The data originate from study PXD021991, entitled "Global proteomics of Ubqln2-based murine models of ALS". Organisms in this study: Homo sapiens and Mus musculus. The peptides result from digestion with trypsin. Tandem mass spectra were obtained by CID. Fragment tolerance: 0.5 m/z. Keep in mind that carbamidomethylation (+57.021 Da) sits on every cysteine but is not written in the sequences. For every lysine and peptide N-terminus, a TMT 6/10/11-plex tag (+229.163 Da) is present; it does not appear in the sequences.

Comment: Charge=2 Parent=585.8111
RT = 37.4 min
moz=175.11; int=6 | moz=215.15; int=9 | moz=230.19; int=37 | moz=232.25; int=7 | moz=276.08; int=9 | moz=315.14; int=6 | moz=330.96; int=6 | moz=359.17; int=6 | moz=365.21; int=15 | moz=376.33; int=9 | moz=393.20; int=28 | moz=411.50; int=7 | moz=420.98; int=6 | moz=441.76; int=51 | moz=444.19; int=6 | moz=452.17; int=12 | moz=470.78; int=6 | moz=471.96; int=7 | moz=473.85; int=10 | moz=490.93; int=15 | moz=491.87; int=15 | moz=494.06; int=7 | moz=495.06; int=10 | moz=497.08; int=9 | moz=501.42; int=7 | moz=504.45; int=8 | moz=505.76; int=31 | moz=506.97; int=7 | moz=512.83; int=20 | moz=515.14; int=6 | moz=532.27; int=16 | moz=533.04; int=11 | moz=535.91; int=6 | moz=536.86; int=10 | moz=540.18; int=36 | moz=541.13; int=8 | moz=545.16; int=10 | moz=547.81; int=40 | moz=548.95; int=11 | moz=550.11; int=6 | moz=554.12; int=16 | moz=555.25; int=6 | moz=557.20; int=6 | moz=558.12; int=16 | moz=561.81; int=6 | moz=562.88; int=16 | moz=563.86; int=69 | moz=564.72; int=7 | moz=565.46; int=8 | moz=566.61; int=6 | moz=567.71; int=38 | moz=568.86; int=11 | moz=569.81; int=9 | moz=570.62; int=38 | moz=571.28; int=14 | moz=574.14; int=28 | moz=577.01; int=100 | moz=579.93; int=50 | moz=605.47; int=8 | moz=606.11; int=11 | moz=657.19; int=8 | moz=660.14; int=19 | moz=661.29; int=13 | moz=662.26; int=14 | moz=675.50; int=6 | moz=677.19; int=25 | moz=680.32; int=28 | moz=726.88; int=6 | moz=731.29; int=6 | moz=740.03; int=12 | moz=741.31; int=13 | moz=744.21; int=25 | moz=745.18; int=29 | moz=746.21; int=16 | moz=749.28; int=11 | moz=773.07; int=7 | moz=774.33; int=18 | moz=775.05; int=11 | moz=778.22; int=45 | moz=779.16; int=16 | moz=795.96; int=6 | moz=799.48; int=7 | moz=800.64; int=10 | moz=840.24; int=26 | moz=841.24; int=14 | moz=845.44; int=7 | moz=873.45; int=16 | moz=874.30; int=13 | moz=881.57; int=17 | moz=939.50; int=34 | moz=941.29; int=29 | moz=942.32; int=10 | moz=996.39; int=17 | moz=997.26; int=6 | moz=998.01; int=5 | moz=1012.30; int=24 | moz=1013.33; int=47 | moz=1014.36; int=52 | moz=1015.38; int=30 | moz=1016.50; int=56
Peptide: YTSVCVGR 98%
Error: +0.9 ppm | Intensity explained: 22% | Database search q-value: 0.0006 | Taxon: Mus musculus | Order not shown by the fragments: S3-V4
Interpreted peaks:
mz,ion
577.01,parent-H2O 2+
778.22,y7
939.50,b6
393.20,b1
680.32,b4
840.24,b5
677.19,y6
996.39,b7
779.16,y7 M+1
365.21,a1
662.26,b4-H2O
841.24,b5 M+1
494.06,b2
232.25,y2
175.11,y1
997.26,b7 M+1